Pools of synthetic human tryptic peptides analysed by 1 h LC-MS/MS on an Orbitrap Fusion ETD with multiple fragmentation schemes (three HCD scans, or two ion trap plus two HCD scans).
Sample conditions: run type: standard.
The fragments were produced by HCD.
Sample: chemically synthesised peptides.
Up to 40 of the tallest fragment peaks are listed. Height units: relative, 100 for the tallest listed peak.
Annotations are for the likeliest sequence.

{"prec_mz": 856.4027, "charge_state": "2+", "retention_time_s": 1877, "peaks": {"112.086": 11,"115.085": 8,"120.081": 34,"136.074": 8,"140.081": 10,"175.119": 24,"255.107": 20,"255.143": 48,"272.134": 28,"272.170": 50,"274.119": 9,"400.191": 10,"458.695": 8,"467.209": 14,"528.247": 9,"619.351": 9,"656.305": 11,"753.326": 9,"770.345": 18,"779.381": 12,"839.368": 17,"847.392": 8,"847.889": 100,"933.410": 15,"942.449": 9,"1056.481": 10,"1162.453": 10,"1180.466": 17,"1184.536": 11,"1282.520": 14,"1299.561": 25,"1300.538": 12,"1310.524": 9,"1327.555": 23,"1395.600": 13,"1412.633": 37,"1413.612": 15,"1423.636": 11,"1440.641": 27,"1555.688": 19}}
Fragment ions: {"imm(R-17)": 112.086, "imm(F)": 120.081, "imm(Y)": 136.074, "y1": 175.119, "b2-17": 255.107, "y2-17": 255.143, "b2": 272.134, "y2": 272.170, "b3": 400.191, "b7-17^2+": 458.695, "b7^2+": 467.209, "b4": 528.247, "y5": 619.351, "b5": 656.305, "b6-17": 753.326, "b6": 770.345, "y6": 779.381, "precursor-18^2+": 847.392, "precursor-17^2+": 847.889, "b7": 933.410, "y7": 942.449, "y8": 1056.481, "b9-18": 1162.453, "b9": 1180.466, "y9": 1184.536, "b10-17": 1310.524, "b10": 1327.555, "a11": 1412.633, "y11-17": 1423.636, "b11": 1440.641, "y12": 1555.688}
Sequence: RDQQQNYC(+57.02)SFIPR, 0.99
Modifications: carbamidomethylation on C8
Molecular formula: C72H110N24O23S
Theoretical neutral mass: 1710.7896 Da
Cleavages seen: 12 of 12
Order not fixed by the main ion series: none